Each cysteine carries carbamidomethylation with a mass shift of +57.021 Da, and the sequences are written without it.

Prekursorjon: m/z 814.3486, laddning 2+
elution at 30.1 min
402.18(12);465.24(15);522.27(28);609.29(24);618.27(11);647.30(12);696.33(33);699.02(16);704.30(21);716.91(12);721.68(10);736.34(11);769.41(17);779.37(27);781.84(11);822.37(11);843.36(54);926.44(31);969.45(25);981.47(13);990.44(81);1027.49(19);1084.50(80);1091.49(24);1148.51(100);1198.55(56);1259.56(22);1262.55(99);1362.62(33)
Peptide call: MAYNGTFM[Oxidation]SSGGFNK - confident, 99%
Mods: oxidation on M8
Precursor error: +1.2 ppm
Explained intensity: 72%
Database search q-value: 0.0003
From protein: 12-oxophytodienoate reductase 3 (OPR3, Q9FUP0)
Order taken from the database: M1-Y3, G11-K15
Peak assignments:
522.27 y5+
696.33 y7+
843.36 y8+
990.44 y9+
1091.49 y10+
1148.51 y11+
1262.55 y12+
779.37 y8-CH4SO+
926.44 y9-CH4SO+
1027.49 y10-CH4SO+
1084.50 y11-CH4SO+
1198.55 y12-CH4SO+
704.30 y13-H2O++

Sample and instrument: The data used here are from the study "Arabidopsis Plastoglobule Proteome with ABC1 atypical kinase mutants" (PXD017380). The sample is from Arabidopsis thaliana. Sample details: strain: Col-0; time: 2.5 weeks growth; medium: soil, 16 hour photoperiod. The protease used was trypsin. The instrument in this experiment was Q Exactive.